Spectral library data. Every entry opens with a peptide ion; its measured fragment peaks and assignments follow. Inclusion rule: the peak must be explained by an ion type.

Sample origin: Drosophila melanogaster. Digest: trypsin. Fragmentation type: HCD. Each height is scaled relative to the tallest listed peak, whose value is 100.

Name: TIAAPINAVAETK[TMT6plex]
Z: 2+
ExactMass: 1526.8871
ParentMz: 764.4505
mzs: [1313.761, 1171.690, 1074.637, 961.554, 944.525, 847.511, 776.473, 677.405, 659.392, 606.367, 588.357, 495.293, 477.325, 396.225, 376.276, 357.214, 353.220, 339.204, 325.188, 299.172, 286.177, 285.157, 282.182, 268.166, 240.135, 230.170, 215.139, 211.145, 187.144, 186.088, 183.150, 169.097, 158.093, 141.102]
intensities: [4, 31, 7, 38, 5, 29, 45, 100, 6, 42, 8, 6, 45, 42, 37, 7, 4, 4, 36, 5, 60, 7, 4, 8, 7, 54, 81, 27, 94, 9, 50, 8, 7, 7]
annotation: ["y11", "y9", "y8", "y7", "y7-NH3", "y6", "y5", "y4", "y4-H2O", "y3", "y3-H2O", "internal PINAV", "y2", "internal APIN", "y1", "b4", "internal IAAP", "b4-H2O", "internal PIN", "internal INA", "b3", "internal NAV", "internal API", "b3-H2O", "internal AAP", "intact tag", "b2", "internal PI", "a2", "internal NA", "internal PI-CO", "internal AP", "internal NA-CO", "internal AP-CO"]
How sure: 99%

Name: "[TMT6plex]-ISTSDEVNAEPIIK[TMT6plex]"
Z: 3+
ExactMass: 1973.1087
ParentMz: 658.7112
mzs: [1076.552, 1075.550, 961.507, 862.439, 834.444, 733.395, 715.384, 699.499, 618.368, 602.446, 531.336, 489.361, 430.287, 376.277, 343.255, 315.260, 230.171]
intensities: [5, 4, 9, 39, 8, 28, 65, 33, 5, 33, 4, 63, 15, 68, 12, 8, 100]
annotation: ["b8 13C", "b8", "b7", "b6", "a6", "b5", "b5-H2O", "y4", "b4", "y3", "b3", "y2", "b2", "y1", "b1", "a1", "intact tag"]
How sure: 99%